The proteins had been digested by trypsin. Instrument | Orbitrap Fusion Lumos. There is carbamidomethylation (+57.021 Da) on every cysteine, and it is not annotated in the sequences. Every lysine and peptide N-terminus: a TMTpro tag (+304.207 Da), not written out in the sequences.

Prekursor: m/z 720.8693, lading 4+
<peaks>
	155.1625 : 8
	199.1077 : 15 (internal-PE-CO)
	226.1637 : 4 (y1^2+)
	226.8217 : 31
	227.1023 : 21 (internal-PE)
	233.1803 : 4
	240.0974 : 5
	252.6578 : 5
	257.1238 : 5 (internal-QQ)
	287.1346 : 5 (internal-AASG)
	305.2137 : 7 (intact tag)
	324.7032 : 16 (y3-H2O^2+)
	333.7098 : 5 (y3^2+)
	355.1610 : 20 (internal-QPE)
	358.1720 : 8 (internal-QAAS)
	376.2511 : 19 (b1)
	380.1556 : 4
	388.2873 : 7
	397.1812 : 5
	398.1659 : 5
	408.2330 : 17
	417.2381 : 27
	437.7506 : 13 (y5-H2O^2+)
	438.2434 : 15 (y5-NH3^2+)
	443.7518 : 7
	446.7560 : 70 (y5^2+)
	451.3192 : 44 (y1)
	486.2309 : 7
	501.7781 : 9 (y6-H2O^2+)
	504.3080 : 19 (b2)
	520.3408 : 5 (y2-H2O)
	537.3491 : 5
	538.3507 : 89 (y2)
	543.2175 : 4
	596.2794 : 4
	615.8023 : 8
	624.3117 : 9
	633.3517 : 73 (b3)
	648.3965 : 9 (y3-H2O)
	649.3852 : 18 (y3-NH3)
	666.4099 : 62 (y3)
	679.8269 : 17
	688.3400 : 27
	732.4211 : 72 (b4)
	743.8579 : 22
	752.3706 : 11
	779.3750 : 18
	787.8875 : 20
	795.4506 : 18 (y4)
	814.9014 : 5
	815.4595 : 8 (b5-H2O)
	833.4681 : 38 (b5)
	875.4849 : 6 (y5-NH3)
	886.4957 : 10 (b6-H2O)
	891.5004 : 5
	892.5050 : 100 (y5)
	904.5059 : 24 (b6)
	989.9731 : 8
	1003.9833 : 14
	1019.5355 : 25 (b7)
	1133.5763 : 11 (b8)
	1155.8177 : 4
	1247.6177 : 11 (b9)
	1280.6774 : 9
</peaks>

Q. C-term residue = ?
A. K, lysine.

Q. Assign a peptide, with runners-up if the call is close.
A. AQEVTADNNQQAASGAQPEQSK (99%)

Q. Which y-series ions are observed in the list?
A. y1, y2, y3, y4 and y5.